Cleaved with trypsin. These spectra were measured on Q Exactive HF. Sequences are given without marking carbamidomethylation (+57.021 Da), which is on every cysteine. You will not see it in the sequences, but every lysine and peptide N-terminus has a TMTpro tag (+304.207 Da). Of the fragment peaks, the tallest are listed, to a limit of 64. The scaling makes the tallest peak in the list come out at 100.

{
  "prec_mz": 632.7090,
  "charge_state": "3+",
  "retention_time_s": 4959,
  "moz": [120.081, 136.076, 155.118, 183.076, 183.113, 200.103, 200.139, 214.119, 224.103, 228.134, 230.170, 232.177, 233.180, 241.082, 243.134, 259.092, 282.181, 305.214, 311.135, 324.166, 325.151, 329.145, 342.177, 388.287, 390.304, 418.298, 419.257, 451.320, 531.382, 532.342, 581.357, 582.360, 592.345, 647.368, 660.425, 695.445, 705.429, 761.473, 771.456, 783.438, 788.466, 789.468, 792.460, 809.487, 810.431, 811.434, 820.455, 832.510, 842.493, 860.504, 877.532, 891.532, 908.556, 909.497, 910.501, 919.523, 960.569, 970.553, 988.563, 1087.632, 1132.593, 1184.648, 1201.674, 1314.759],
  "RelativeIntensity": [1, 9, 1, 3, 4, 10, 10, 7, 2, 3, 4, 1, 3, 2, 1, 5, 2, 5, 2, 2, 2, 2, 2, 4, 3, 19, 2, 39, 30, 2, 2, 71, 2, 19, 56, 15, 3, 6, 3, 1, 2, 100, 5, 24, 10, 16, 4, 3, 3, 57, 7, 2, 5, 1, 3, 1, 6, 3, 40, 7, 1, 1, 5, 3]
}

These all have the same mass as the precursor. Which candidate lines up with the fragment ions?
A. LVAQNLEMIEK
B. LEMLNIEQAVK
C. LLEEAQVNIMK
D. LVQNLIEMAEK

Answer: C

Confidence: 99%
Assigned peaks:
200.103,int AQ
200.139,int QV-CO
214.119,int VN
228.134,int QV
241.082,int EE-H2O
243.134,int LE
259.092,int EE
305.214,intact tag
311.135,int EAQ-H2O
329.145,int EAQ
342.177,int QVN
390.304,a1
418.298,b1
451.320,y1
531.382,b2
582.360,y2
660.425,b3
695.445,y3
761.473,a4
771.456,b4-H2O
789.468,b4
792.460,y4-NH3
809.487,y4
832.510,a5
842.493,b5-H2O
860.504,b5
891.532,y5-NH3
908.556,y5
960.569,a6
970.553,b6-H2O
988.563,b6
1087.632,b7
1184.648,b8-NH3
1201.674,b8
1314.759,b9